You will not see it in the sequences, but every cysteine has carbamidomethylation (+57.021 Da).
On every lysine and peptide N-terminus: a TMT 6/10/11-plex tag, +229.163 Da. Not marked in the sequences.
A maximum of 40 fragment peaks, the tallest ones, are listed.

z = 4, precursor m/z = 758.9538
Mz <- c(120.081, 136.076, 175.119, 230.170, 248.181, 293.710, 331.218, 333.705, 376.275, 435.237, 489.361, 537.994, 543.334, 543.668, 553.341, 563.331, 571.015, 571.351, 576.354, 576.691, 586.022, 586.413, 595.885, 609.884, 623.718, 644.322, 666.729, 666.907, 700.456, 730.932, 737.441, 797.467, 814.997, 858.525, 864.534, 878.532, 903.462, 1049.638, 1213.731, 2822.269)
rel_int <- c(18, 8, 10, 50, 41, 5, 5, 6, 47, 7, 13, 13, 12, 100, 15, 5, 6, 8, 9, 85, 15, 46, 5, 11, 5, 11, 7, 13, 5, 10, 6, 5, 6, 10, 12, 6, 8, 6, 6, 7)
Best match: KVTFNGLNQM(ox)IVIELGTNPLK
Est. probability: 0.99
Alternative assignments: nothing close
Formula: C129[13C]12H237N30[15N]3O37S
Cleavages seen: 10 of 20
From protein: Decorin (DCN, P07585)
Position in protein: 167-187
Species: Homo sapiens
Precursor neutral mass: 3031.786 Da
Residues whose order the peaks leave open: K1-G6, M10-V12, I13-L15, G16-T17
Marked peaks:
- F immonium, 120.081
- cleaved tag, 230.170
- y3++, 293.710
- y1, 376.275
- y2, 489.361
- b6++, 553.341
- y3, 586.413
- b7++, 609.884
- b8++, 666.907
- y4, 700.456
- b9++, 730.932
- y6, 858.525
- y9, 1213.731

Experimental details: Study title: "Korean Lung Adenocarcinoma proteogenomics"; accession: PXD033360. Sampled organism(s): Homo sapiens. Conditions of this sample: material: lung tissue; clinical group: never-smoker lung adenocarcinoma without EGFR or ALK alteration; extract: tryptic peptides, high-pH reversed-phase fraction, global proteome; fraction: 4. The protease used was trypsin. Instrument = Q Exactive; fragmentation = HCD.